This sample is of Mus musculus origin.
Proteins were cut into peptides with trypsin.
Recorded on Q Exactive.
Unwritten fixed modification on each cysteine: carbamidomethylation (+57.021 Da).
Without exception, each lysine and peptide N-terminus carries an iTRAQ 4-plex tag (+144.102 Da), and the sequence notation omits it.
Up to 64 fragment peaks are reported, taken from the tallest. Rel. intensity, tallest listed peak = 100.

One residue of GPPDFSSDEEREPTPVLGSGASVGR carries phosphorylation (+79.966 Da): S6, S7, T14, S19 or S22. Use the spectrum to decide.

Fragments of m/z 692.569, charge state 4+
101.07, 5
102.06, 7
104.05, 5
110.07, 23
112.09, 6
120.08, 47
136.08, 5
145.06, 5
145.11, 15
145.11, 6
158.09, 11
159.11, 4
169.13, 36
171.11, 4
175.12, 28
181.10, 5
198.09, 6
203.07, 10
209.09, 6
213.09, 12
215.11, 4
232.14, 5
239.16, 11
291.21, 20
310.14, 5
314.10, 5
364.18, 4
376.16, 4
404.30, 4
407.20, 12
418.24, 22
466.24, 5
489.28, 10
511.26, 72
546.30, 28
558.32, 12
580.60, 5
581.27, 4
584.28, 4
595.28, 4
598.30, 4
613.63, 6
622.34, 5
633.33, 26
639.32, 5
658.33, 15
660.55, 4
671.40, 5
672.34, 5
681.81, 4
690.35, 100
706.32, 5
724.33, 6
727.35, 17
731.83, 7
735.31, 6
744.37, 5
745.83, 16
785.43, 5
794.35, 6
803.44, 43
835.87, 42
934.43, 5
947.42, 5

T14 is the modified position, so the peptide reads GPPDFSSDEEREPT[+79.9663]PVLGSGASVGR. A fit to y7 at 633.33, y8 at 690.35 and y9 at 803.44 is obtained with T14 and not with S19. When tested against b12^2 at 745.83, b13^2 at 794.35 and b8 at 947.42, the placement at T14 holds and the placement at S7 does not. The signal assigned to b12^2 at 745.83, b13^2 at 794.35 and b8 at 947.42 is compatible with T14 and not with S6.

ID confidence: 90%
Fragment ions: 102.06: Imm-E, 112.09: Imm-R-17, 120.08: Imm-F, 145.06: internal-GS, 145.11: whole tag, 158.09: y1-17, 171.11: internal-LG, 175.12: y1, 203.07: internal-SD, 213.09: internal-PD, 215.11: y2-17, 232.14: y2, 310.14: internal-PPD, 418.24: y4, 489.28: y5, 511.26: b4, 546.30: y6, 633.33: y7, 658.33: b5, 672.34: y8-18, 690.35: y8, 727.35: b6-18, 745.83: b12^2, 785.43: y9-18, 794.35: b13^2, 803.44: y9, 835.87: b14-98^2, 947.42: b8